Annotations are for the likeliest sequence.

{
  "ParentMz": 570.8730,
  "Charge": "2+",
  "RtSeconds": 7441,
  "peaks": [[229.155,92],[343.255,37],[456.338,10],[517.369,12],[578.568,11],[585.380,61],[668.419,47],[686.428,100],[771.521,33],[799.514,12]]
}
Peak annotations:
686.428 b4
229.155 y2
585.380 b3
668.419 b4-18
343.255 b1
771.521 a5
799.514 b5
456.338 b2
Match: (tmt)-LLETLLPL
Est. probability: 0.99
Theoretical neutral mass: 1139.7369 Da
Intensity explained: 94%
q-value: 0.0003
From protein: Fatty acid synthase (fasn, A0AC58GYB1)
Protein positions: 2383-2390
Neutral mass: 1139.731 Da
Specificity: one end was not made by the enzyme

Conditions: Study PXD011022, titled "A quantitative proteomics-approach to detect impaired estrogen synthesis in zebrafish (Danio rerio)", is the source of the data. The biological source of the sample is Danio rerio. Conditions of this sample: material: liver; time: 21 days exposure. Digestion: trypsin. The instrument was Q Exactive.